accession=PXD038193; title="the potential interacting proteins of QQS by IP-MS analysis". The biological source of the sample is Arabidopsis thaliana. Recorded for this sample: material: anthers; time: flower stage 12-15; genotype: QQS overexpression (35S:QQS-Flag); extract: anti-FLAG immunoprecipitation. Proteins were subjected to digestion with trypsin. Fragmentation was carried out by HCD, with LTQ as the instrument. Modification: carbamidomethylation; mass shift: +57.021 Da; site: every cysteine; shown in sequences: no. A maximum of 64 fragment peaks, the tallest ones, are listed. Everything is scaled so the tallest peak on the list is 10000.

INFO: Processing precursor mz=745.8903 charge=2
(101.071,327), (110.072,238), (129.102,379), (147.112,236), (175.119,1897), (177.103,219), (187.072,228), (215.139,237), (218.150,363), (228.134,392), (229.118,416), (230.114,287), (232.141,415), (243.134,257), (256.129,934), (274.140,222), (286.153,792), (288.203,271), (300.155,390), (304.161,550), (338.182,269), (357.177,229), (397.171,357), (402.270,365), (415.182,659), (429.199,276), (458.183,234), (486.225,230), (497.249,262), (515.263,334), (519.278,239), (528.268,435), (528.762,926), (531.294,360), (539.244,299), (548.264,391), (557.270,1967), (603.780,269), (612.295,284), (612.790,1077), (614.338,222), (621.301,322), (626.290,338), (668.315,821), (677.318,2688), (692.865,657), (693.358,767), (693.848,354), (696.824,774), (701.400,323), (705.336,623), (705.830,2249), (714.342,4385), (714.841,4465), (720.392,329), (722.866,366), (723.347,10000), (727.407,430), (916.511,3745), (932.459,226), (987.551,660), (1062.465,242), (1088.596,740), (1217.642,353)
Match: SSVETAPVTTTEIR, almost certain
Modified residues: none | Elemental formula: C62H107N17O25 | Calculated monoisotopic mass: 1489.7624 Da | Bonds covered: 7 of 13 | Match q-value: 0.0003 | Neutral mass: 1489.766 Da
Peaks accounted for:
175.12 → y1
256.13 → b3-H2O
274.14 → b3
288.20 → y2
486.23 → b5-H2O
720.39 → y6
916.51 → y8
987.55 → y9
1088.60 → y10
1217.64 → y11